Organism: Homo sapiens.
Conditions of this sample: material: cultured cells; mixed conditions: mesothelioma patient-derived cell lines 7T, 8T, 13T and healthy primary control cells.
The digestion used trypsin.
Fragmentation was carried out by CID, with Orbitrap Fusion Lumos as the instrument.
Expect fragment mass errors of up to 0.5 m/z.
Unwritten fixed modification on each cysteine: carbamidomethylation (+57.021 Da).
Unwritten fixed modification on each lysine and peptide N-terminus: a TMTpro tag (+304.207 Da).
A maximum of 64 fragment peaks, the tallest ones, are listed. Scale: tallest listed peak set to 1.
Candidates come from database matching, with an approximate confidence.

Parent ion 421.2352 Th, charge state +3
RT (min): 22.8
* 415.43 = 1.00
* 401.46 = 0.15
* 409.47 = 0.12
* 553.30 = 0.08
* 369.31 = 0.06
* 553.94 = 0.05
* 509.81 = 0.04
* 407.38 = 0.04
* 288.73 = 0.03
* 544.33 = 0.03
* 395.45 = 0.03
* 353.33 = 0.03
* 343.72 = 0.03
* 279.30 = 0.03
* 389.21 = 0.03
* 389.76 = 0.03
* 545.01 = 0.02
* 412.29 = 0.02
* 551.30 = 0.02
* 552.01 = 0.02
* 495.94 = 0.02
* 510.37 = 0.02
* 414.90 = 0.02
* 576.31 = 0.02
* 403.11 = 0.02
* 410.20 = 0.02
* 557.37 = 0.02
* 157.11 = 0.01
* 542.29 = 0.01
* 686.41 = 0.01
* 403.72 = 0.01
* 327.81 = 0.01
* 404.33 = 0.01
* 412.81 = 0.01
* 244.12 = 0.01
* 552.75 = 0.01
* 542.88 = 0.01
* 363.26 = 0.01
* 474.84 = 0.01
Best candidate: RDEERPR 98%
Modified residues: only the fixed ones | Calculated mass: 1260.6859 Da | Mass error: -1.7 ppm | Share of listed intensity explained: 61% | From protein: Eukaryotic translation initiation factor 3 subunit A (EIF3A, Q14152) | Observed mass: 1260.684 Da | Residues whose order the peaks leave open: E4-P6
Labelled peaks: 279.30 -> y4++, 288.73 -> b2++, 343.72 -> y5++, 353.33 -> b3++, 401.46 -> y6++, 415.43 -> precursor-H2O+++, 544.33 -> b6++